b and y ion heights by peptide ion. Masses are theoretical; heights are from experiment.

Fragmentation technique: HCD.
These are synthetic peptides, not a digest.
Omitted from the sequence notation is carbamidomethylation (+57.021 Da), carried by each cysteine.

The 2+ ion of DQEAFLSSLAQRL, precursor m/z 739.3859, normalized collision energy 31
1. 132.10	40 <y1>
2. 244.09	719 <b2>
3. 288.20	130 <y2>
4. 373.14	519 <b3>
5. 416.26	120 <y3>
6. 444.17	430 <b4>
7. 487.30	280 <y4>
8. 591.24	130 <b5>
9. 600.38	150 <y5>
10. 687.41	310 <y6>
11. 704.33	70 <b6>
12. 774.45	999 <y7>
13. 887.53	729 <y8>
14. 1034.60	629 <y9>
15. 1105.64	370 <y10>
16. 1234.68	260 <y11>

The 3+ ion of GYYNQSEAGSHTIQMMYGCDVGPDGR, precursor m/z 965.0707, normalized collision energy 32
1. 175.12	170 <y1>
2. 221.09	250 <b2>
3. 232.14	999 <y2>
4. 384.16	110 <b3>
5. 444.22	140 <y4>
6. 501.24	679 <y5>
7. 600.31	709 <y6>
8. 715.34	220 <y7>
9. 875.37	230 <y8>
10. 918.89	90 <y16 2+>
11. 932.39	929 <y9>
12. 1026.44	60 <y19 2+>
13. 1090.96	60 <y20 2+>
14. 1095.45	809 <y10>
15. 1134.48	260 <y21 2+>
16. 1198.51	60 <y22 2+>
17. 1226.49	430 <y11>
18. 1255.53	150 <y23 2+>
19. 1337.06	60 <y24 2+>
20. 1357.53	300 <y12>
21. 1485.59	350 <y13>
22. 1598.68	160 <y14>
23. 1699.72	150 <y15>

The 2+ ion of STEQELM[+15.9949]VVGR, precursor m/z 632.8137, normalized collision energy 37
1. 175.12	280 <y1>
2. 189.09	340 <b2>
3. 232.14	999 <y2>
4. 289.16	30 <y5 2+>
5. 318.13	60 <b3>
6. 331.21	589 <y3>
7. 345.70	30 <y6 2+>
8. 430.28	639 <y4>
9. 446.19	60 <b4>
10. 575.23	60 <b5>
11. 577.31	460 <y5>
12. 589.30	10 <y10 2+>
13. 690.40	500 <y6>
14. 819.44	390 <y7>
15. 835.35	10 <b7>
16. 947.50	220 <y8>
17. 1076.54	100 <y9>